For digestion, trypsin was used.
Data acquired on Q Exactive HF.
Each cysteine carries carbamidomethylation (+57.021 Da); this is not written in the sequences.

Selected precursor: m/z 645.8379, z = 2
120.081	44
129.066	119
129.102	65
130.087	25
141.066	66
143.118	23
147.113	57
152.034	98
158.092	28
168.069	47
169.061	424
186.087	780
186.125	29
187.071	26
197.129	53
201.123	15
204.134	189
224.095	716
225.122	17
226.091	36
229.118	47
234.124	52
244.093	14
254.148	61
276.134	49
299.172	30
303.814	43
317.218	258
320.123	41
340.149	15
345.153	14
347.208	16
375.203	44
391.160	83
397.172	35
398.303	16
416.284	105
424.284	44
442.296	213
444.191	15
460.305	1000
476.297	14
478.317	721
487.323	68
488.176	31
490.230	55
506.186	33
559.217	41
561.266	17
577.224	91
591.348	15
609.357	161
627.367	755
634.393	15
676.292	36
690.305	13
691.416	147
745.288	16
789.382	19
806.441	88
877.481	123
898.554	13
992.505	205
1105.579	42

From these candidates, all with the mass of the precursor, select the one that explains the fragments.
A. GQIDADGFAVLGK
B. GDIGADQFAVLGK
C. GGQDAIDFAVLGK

Selected: A, GQIDADGFAVLGK. The counts of b and y ions that match are 13 for A, 7 for B and 6 for C.

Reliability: 99%
Interpreted peaks:
186.087: b2
169.061: b2-17
317.218: y3
992.505: y10
204.134: y2
691.416: y7
877.481: y9
416.284: y4
806.441: y8
391.160: internal ADGF
487.323: y5
129.102: y1-18
147.113: y1
276.134: internal GFA
120.081: Imm-F
375.203: internal GFAV
1105.579: y11
320.123: internal DGF
397.172: b4-17
299.172: b3
186.125: y2-18
158.092: a2
130.087: y1-17
634.393: y6
244.093: internal ADG